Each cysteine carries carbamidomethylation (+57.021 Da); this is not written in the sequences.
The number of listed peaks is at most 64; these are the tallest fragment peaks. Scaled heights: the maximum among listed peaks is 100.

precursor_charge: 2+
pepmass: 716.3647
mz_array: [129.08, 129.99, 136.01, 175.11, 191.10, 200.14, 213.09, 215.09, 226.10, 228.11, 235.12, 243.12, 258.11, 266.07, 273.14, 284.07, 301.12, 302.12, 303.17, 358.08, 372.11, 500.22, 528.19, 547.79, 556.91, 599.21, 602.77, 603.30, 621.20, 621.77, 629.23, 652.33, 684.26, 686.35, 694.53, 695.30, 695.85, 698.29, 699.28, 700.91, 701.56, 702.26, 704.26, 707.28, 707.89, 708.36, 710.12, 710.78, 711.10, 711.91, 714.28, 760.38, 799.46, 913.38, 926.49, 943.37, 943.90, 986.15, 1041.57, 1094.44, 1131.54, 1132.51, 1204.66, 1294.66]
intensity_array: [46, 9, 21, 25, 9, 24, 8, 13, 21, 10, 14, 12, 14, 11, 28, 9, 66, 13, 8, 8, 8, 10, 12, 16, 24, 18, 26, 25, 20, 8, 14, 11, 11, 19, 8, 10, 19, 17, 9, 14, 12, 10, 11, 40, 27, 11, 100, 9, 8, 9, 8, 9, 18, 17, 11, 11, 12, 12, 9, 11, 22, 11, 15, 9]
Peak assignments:
191.10,y2
1131.54,y12
1294.66,y13
301.12,b2
358.08,b3
528.19,b5
629.23,b6
686.35,b7
799.46,b8
913.38,b9
1041.57,b10
273.14,a2
500.22,a5
707.28,parent-H2O++
136.01,immonium Y
1132.51,y12 M+1
Best hit: HYGGLTGLNKAETA (near certain)
Chemical formula: C62H98N18O21; Theoretical neutral mass: 1430.7154 Da; Mass error: -0.4 ppm; Matched intensity: 29%; Backbone bonds with an ion: 10 of 13; Termini: one end was not made by the enzyme

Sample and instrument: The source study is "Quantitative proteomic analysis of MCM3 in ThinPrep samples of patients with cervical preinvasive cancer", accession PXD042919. The sample is from Homo sapiens. Conditions of this sample: material: cervical cytology cells (ThinPrep liquid-based sample); method: Orbitrap Fusion Lumos, DDA. The proteins had been digested by trypsin. Expect fragment mass errors of up to 0.5 m/z.